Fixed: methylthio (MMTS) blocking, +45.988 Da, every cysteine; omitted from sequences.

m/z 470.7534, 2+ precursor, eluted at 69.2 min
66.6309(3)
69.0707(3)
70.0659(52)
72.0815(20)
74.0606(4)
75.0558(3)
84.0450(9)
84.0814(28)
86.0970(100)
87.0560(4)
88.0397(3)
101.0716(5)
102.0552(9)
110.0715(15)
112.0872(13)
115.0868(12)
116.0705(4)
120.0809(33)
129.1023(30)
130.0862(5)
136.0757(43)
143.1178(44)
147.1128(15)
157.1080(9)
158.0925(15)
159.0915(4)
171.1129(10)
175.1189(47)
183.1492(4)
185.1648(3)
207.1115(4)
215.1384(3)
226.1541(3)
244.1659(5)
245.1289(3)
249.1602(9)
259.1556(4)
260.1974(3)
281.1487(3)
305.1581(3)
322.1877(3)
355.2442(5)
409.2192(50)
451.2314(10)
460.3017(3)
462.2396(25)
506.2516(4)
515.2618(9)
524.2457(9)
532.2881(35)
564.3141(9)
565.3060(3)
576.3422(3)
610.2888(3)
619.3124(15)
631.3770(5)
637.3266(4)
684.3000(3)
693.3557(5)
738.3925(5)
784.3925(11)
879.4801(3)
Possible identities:
- RFIDSFR [almost certain, 99%]
Mods: none | Molecular formula: C43H65N13O11 | Precursor error: -0.4 ppm | Matched intensity: 47% | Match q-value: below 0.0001 | From protein: High-affinity glutamine permease (GNP1, P48813) | Protein positions: 79-85 | Organism: Saccharomyces cerevisiae | Order not fixed by the main ion series: none
Interpreted peaks: 86.0970: imm L/I, 88.0397: imm D, 112.0872: imm R-NH3, 120.0809: imm F, 157.1080: y1-H2O, 158.0925: y1-NH3, 175.1189: y1, 305.1581: y2-NH3, 322.1877: y2, 409.2192: y3, 462.2396: parent-NH3++, 515.2618: b4-NH3, 524.2457: y4, 532.2881: b4, 619.3124: b5, 637.3266: y5, 784.3925: y6

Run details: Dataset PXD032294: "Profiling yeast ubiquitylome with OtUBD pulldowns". This sample is of Saccharomyces cerevisiae origin. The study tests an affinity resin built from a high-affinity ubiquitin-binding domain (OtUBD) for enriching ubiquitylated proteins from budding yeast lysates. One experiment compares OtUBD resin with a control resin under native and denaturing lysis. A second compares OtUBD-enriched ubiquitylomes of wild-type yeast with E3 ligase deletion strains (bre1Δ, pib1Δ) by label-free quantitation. Experimental condition: material: whole cell lysate, affinity pulldown eluate; medium: YPD; time: mid-exponential phase. Proteolytic enzyme: trypsin. Tandem mass spectra were obtained on Q Exactive.